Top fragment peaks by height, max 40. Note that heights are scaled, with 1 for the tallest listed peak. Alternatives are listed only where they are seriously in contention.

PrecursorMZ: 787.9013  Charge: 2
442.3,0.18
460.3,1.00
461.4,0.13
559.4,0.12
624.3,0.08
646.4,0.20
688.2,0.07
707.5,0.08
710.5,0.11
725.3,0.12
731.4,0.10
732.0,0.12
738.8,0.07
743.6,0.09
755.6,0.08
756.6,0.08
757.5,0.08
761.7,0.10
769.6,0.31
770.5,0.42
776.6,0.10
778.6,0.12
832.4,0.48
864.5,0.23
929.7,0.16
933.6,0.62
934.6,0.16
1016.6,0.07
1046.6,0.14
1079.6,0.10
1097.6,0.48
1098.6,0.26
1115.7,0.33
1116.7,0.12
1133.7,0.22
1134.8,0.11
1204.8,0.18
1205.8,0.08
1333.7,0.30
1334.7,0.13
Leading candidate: IQEASLTGESVPSEK [0.99]
Precursor error: +2.9 ppm; Explained intensity: 69%
What each peak is: 460.3 -> y4, 559.4 -> y5, 646.4 -> y6, 832.4 -> y8, 933.6 -> y9, 1046.6 -> y10, 1133.7 -> y11, 1204.8 -> y12, 1333.7 -> y13, 731.4 -> y14^2+, 442.3 -> b4, 743.6 -> b7, 929.7 -> b9, 1016.6 -> b10, 1115.7 -> b11, 624.3 -> b6-H2O, 1097.6 -> b11-H2O, 461.4 -> y4 13C, 934.6 -> y9 13C, 1116.7 -> b11 13C, 1134.8 -> y11 13C, 1205.8 -> y12 13C, 1334.7 -> y13 13C

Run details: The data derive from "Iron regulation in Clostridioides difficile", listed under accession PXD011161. Sampled organism(s): Clostridioides difficile 050-P50-2011. Experimental condition: material: cells (cytoplasmic proteome); genotype: wild type; treatment: high iron; dose: 15 µM iron; time: exponential growth phase; medium: Clostridium difficile minimal medium (CDMM). The protease used was trypsin. Instrument used: LTQ Orbitrap Elite. Fragmentation used: CID. Fragment m/z values are accurate only to about 0.5.